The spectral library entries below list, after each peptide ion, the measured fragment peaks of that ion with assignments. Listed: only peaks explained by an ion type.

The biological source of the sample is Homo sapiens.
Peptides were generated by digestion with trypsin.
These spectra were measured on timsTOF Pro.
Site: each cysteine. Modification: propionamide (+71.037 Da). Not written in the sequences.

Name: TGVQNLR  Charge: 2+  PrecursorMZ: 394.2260
530.305 | 100 = y4
686.394 | 77 = y6
402.248 | 39 = y3
629.375 | 36 = y5
513.283 | 26 = y4-NH3
512.299 | 14 = y4-H2O
385.223 | 11 = p-H2O^2+
288.204 | 7 = y2
399.201 | 4 = internal GVQN
612.350 | 4 = y5-NH3
Confidence: 99%

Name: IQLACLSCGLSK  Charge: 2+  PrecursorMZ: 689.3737
778.410 | 100 = y7
1136.578 | 98 = y10
1023.498 | 90 = y9
952.457 | 84 = y8
665.334 | 76 = y6
623.819 | 51 = y11-H2O^2+
355.233 | 42 = b3
578.298 | 37 = y5
242.152 | 36 = b2
404.256 | 24 = y4
680.862 | 14 = p-NH3^2+
225.124 | 11 = b2-NH3
409.249 | 11 = b4-NH3
Confidence: 99%

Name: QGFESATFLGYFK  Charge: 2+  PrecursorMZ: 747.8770
739.365 | 100 = p-NH3^2+
738.863 | 88 = p-H2O^2+
1033.539 | 86 = y9
946.500 | 63 = y8
514.267 | 61 = y4
875.463 | 51 = y7
627.354 | 47 = y5
774.418 | 44 = y6
445.176 | 35 = b4-NH3
1162.576 | 33 = y10
294.180 | 24 = y2
333.157 | 18 = b3
1020.483 | 16 = b10-H2O
457.251 | 14 = y3
316.132 | 12 = b3-NH3
532.204 | 11 = b5-NH3
Confidence: 99%